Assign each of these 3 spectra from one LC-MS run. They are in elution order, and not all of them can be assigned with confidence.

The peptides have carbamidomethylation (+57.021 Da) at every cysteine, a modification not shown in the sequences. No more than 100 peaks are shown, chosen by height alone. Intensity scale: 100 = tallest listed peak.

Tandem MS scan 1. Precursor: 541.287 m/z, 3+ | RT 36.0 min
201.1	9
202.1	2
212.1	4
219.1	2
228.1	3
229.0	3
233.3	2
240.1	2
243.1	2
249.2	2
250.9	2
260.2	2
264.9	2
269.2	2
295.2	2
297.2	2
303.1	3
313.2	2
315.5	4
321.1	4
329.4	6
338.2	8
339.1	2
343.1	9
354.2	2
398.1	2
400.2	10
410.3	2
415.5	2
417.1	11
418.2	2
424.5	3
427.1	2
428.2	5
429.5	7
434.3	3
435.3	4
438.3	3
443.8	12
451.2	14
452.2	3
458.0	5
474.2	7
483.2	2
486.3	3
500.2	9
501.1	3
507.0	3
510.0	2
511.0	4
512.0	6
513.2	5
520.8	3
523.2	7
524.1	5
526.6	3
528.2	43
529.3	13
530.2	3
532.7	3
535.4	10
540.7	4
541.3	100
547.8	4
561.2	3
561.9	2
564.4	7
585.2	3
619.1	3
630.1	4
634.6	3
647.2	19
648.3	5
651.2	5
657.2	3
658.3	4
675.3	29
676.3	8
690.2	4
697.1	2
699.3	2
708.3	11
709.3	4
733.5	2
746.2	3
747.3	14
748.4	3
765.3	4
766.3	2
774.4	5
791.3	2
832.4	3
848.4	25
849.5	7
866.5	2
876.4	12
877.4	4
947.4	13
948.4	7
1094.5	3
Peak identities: 201.1 b4 2+, 228.1 b2, 321.1 y2-NH3, 338.2 y2, 343.1 b3, 400.2 b4, 429.5 b8 2+, 451.2 y3, 452.2 y3 isotope, 458.0 b9 2+, 474.2 y9 2+, 486.3 b10 2+, 500.2 a5, 528.2 b5, 529.3 b5 isotope, 535.4 parent-H2O 3+, 547.8 y10 2+, 564.4 y4, 647.2 a6, 651.2 y5, 658.3 b6-NH3, 675.3 b6, 676.3 b6 isotope, 708.3 y6, 709.3 y6 isotope, 733.5 y14 2+, 765.3 y7, 766.3 y7 isotope, 774.4 b7, 848.4 y8, 849.5 y8 isotope, 947.4 y9, 948.4 y9 isotope, 1094.5 y10
Candidates, best first: {"RADGQFVT(-h2o)GGSILYR": 0.90}
Share of listed intensity explained: 49% | Cleavages seen: 13 of 14 | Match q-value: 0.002

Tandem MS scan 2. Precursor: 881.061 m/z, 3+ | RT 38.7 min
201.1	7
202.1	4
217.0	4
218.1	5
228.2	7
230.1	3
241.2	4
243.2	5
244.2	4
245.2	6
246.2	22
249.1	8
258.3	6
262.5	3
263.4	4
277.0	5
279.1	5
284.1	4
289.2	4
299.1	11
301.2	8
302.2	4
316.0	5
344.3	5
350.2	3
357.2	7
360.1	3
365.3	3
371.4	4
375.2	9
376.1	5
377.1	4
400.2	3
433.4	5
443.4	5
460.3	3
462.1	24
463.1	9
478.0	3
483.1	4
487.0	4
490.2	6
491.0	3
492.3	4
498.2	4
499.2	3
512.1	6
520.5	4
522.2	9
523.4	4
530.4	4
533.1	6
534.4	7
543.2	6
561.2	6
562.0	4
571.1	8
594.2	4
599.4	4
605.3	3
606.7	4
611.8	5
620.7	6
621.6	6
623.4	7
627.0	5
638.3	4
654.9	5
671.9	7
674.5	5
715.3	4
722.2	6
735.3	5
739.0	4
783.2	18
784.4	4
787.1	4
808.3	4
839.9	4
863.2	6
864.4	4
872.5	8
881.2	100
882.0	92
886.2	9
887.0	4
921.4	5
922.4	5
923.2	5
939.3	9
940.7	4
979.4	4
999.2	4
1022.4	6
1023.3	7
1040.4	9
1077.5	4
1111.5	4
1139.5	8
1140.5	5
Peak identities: 218.1 y2, 365.3 y3, 462.1 y4, 463.1 y4 isotope, 533.1 y5, 787.1 b7, 886.2 b8, 921.4 y8, 999.2 b9, 1022.4 y9
Candidates, best first: {"YDAANHDVISNASCTTN(deam)CLAPFAK": 0.55}

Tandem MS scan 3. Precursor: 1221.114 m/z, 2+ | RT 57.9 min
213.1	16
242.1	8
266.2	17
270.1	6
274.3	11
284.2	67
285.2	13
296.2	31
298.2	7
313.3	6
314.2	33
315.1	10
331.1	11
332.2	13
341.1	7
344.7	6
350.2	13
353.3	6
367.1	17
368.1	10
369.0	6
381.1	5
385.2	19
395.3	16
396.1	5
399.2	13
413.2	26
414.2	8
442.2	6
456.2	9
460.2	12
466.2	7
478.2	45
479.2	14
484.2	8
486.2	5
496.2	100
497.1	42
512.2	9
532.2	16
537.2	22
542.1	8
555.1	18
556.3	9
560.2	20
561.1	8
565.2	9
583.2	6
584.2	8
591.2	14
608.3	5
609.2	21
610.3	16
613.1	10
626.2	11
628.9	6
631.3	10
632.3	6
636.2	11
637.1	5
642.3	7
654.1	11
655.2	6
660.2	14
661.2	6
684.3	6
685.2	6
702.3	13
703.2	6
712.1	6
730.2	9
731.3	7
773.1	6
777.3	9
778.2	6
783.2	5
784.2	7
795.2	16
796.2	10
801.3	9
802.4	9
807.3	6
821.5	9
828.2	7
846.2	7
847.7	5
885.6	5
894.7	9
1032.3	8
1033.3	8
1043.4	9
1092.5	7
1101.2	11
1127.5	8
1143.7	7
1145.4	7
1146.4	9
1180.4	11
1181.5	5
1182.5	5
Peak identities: 242.1 b3, 284.2 y2, 381.1 y3-H2O, 399.2 y3, 478.2 y4-H2O, 479.2 y4-H2O isotope, 496.2 y4, 497.1 y4 isotope, 537.2 b6-H2O, 555.1 b6, 591.2 y5-H2O, 609.2 y5, 626.2 a7, 636.2 b7-H2O, 637.1 b7-H2O isotope, 654.1 b7, 777.3 y6-H2O, 795.2 y6, 796.2 y6 isotope, 801.3 b8, 1092.5 y9-H2O, 1181.5 y10
Candidates, best first: {"VAAPDTVFPFSQAESVWLPN(deam)HK": 0.95}
Share of listed intensity explained: 38% | Cleavages seen: 10 of 21 | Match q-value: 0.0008

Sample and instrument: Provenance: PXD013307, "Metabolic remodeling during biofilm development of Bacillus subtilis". In terms of species, the sample is from Bacillus subtilis subsp. subtilis NCIB 3610 = ATCC 6051 = DSM 10. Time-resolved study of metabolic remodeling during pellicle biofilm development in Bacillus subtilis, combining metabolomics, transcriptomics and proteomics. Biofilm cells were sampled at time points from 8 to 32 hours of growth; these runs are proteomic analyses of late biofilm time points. Sample conditions: strain: NCIB 3610; material: pellicle biofilm cells; time: 28 h. Digestion enzyme: trypsin. The peptide ions were fragmented by HCD. Expect fragment mass errors of up to 0.5 m/z.